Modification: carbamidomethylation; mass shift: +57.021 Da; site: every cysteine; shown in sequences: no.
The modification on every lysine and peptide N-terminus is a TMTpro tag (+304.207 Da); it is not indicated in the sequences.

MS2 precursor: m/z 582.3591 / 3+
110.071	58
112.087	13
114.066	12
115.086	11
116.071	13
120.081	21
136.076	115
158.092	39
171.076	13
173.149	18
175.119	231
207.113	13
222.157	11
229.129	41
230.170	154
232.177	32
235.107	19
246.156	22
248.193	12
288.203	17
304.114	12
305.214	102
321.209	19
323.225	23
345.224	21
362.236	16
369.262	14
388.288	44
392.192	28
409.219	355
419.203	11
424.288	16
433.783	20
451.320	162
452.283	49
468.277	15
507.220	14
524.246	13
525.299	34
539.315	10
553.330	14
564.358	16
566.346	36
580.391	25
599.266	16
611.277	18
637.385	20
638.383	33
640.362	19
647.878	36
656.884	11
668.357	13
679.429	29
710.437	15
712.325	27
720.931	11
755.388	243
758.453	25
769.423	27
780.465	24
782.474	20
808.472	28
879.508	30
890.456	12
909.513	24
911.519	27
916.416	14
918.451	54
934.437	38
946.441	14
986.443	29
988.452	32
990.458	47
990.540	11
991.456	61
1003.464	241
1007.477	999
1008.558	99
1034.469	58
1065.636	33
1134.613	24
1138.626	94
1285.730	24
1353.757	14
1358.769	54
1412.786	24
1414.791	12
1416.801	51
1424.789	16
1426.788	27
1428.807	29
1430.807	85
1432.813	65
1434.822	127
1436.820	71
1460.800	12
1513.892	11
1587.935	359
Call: KEAELDK (probable, 90%)
Mods: only the fixed ones | Elemental formula: C59[13C]21H136N12[15N]6O23 | Intensity explained: 10% | Cleavages seen: 6 of 6 | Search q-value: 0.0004 | From protein: Protein phosphatase 1A (Ppm1a, P49443) | Protein positions: 304-310 | Observed mass: 1744.055 Da | Order taken from the database: none
Identified fragments: 305.214 -> cleaved tag; 369.262 -> b1^2; 433.783 -> b2^2; 451.320 -> y1; 566.346 -> y2; 647.878 -> b6^2; 679.429 -> y3; 808.472 -> y4; 879.508 -> y5; 990.540 -> y6-18; 1008.558 -> y6
Likely also present: FTSDYAR, 2+, precursor 582.30. Ions: 175.119 -> y1; 246.156 -> y2; 409.219 -> y3; 524.246 -> y4; 553.330 -> b2; 611.277 -> y5; 640.362 -> b3; 712.325 -> y6; 755.388 -> b4; 918.451 -> b5

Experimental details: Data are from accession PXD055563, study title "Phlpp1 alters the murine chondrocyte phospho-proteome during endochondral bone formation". organism=Mus musculus. Sample conditions: material: chondrocytes; extract: total protein (unenriched); fraction: 04. Enzyme: trypsin. Instrument for these spectra: Orbitrap Fusion Lumos.